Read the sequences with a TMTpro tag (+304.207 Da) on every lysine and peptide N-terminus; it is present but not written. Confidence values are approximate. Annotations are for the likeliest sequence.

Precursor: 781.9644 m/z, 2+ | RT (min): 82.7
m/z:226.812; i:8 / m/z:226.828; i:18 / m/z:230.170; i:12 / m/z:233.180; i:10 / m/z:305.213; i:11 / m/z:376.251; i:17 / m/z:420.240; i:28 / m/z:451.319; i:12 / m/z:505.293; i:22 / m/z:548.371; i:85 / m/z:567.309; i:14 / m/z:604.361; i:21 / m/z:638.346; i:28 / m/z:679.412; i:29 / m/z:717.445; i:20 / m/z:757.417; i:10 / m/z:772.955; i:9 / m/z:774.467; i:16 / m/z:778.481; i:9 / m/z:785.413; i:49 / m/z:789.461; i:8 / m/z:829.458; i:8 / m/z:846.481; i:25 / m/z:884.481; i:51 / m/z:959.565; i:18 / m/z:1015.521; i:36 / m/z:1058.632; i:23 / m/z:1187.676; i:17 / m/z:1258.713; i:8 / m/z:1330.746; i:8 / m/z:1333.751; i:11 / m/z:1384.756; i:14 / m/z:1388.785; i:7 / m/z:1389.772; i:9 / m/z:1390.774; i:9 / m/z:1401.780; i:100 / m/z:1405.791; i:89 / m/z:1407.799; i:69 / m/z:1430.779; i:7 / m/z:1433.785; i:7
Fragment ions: 305.213 (whole tag); 376.251 (b1); 505.293 (b2); 604.361 (b3); 717.445 (b4); 772.955 (precursor-H2O 2+); 774.467 (b5); 789.461 (y7); 829.458 (y8-NH3); 846.481 (y8); 959.565 (y9); 1058.632 (y10); 1187.676 (y11)
Best candidate: AEVIGPFLTGVR
Confidence: very high, 99%
Modifications: only the fixed ones
Molecular formula: C66[13C]7H120N16[15N]2O19
Explained intensity: 23%
Bonds covered: 5 of 11
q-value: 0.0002
Stretches of unproven order: P6-R12

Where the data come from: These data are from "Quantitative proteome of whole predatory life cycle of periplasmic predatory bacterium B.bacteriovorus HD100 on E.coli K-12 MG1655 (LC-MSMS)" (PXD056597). Taxonomy: Bdellovibrio bacteriovorus HD100. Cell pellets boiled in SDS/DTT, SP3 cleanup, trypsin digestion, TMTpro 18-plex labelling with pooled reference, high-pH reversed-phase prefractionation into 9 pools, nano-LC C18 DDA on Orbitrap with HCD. Experimental condition: strain: HD100 and K-12 MG1655; material: cell pellet; genotype: wild type; medium: Ca/HEPES buffer. The protease used was trypsin. Data were collected on Orbitrap Fusion Lumos.